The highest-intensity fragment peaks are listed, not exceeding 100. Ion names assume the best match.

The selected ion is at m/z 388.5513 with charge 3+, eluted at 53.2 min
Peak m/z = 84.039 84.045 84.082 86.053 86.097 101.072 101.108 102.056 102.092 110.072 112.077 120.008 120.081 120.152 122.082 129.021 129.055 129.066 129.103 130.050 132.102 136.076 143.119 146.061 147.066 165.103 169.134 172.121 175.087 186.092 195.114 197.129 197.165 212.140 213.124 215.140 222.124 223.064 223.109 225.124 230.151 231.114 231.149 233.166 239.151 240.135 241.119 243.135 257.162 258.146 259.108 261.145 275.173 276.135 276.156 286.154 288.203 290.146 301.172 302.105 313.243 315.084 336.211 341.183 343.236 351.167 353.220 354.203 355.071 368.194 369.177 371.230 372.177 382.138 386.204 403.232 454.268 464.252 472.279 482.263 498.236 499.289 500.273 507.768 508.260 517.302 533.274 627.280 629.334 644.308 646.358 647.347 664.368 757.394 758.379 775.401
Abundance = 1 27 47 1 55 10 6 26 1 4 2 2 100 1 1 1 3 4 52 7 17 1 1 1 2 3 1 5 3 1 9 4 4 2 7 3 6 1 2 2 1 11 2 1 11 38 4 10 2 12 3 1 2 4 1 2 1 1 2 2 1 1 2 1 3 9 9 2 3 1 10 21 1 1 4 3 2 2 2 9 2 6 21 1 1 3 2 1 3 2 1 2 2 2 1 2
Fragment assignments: 132.102 -> y(1) +L, 261.145 -> y(2) +E, 517.302 -> y(4) +QK, 664.368 -> y(5) +F, 258.146 -> b(2) +KE, 371.230 -> b(3) +I, 500.273 -> b(4) +E, 647.347 -> b(5) +F, 775.401 -> b(6) +Q, 243.135 -> y(2)-H2O, 499.289 -> y(4)-H2O, 646.358 -> y(5)-H2O, 240.135 -> b(2)-H2O, 241.119 -> b(2)-NH3, 353.220 -> b(3)-H2O, 354.203 -> b(3)-NH3, 482.263 -> b(4)-H2O, 629.334 -> b(5)-H2O, 757.394 -> b(6)-H2O, 758.379 -> b(6)-NH3, 507.768 -> b(8)-H2O^2+, 508.260 -> b(8)-NH3^2+, 101.108 -> a(1), 230.151 -> a(2), 343.236 -> a(3), 472.279 -> a(4), 257.162 -> int. QK, 276.135 -> int. FQ, 368.194 -> int. QKE-H2O, 372.177 -> int. EIE, 386.204 -> int. QKE, 533.274 -> int. EFQK, 84.045 -> immonium E-H2O, 84.082 -> immonium K-NH3, 86.097 -> immonium L/I, 101.072 -> immonium Q, 102.056 -> immonium E, 120.081 -> immonium F
Candidate: KEIEFQKEL (high)
Molecular formula: C53H86N12O17; Calculated mass: 1162.6234 Da; Explained intensity: 68%; Protein: Centromere-associated protein E (CENPE, Q02224); Residues: 2126-2134; Taxon: Homo sapiens; Measured neutral mass: 1162.632 Da

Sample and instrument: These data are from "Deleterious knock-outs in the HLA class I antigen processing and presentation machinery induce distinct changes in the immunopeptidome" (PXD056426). Sample source (organism): Homo sapiens. Sample details: strain: HAP1; material: cultured cells; extract: HLA class I immunopeptides (W6/32 immunoprecipitation). Enzyme: none (no digestion step). Spectra were acquired by HCD fragmentation; the instrument was Q Exactive HF.